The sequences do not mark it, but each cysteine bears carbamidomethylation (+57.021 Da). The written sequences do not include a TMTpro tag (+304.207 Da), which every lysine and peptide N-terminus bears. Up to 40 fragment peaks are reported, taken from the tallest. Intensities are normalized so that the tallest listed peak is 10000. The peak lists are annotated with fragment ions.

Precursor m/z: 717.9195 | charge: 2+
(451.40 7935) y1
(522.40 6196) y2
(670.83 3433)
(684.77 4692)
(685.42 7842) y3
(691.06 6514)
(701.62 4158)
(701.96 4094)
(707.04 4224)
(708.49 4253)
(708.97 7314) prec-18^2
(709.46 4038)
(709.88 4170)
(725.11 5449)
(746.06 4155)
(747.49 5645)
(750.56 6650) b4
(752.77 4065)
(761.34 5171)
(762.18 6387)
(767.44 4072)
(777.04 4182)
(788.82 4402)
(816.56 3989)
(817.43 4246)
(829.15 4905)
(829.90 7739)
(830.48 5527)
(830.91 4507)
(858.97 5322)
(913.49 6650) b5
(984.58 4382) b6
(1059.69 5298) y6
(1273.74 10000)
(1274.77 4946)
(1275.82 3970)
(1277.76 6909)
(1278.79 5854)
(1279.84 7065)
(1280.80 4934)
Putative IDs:
- ATCLYAK	90%
Mods: only the fixed ones
Formula: C52[13C]14H109N11[15N]4O17S
Monoisotopic mass: 1433.8198 Da
Precursor mass error: +3.3 ppm
Explained intensity: 24%
Backbone bonds with an ion: 4 of 6
Order taken from the database: T2-L4

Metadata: The material is from Macaca mulatta. The sample: run type: fraction series; material: seminal fluid; mixed conditions: pre-THC, moderate THC, heavy THC and post-discontinuation samples plus pooled reference. Proteins were cut into peptides with trypsin. Instrument for these spectra: Orbitrap Fusion. The fragment scans are low resolution (about ±0.5 m/z).